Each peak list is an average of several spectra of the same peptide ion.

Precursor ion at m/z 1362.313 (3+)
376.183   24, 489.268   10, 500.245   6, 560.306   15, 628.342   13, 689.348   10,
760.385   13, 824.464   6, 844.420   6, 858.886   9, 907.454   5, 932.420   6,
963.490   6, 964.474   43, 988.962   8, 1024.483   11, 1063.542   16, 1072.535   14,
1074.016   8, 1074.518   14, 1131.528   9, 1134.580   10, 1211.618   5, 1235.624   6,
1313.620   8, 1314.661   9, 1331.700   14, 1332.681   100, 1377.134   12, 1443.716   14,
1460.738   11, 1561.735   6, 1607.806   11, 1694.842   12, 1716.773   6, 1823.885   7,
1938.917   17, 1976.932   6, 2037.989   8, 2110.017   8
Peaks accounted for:
- 376.183: y_3
- 489.268: y_4
- 560.306: y_5
- 689.348: y_6
- 760.385: y_7
- 907.454: y_8
- 964.474: y_9
- 1063.542: y_10
- 1134.580: y_11
- 1235.624: y_12
- 1332.681: y_13
- 1460.738: y_14
- 1607.806: y_15
- 1694.842: y_16
- 1823.885: y_17
- 1938.917: y_18
- 2037.989: y_19
- 500.245: b_5
- 628.342: b_6
- 824.464: b_8
- 1211.618: b_11
- 1716.773: b_15
- 858.886: b_15++
- 932.420: b_16++
- 1976.932: b_17
- 988.962: b_17++
- 1024.483: b_18++
- 1074.016: b_19++
- 1131.528: b_20++
- 1377.134: b_24++
- 1314.661: y_13-H2O
- 1443.716: y_14-NH3
- 1074.518: b_19++ iso1
Interpretation: AADNKKPVNSWTC[+57.0215]EDFLAVDESFQPTAVGFAEALNN[+0.9840]K (low, 60%); else AADNKKPVNSWTC[+57.0215]EDFLAVDESFQPTAVGFAEALN[+0.9840]NK (very low, 35%)
These differ only in where the modification sits.
Protein: Acid stress chaperone HdeA (hdeA, P0AES9)

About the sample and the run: The origin of the sample is Escherichia coli. How were the ions fragmented? By HCD.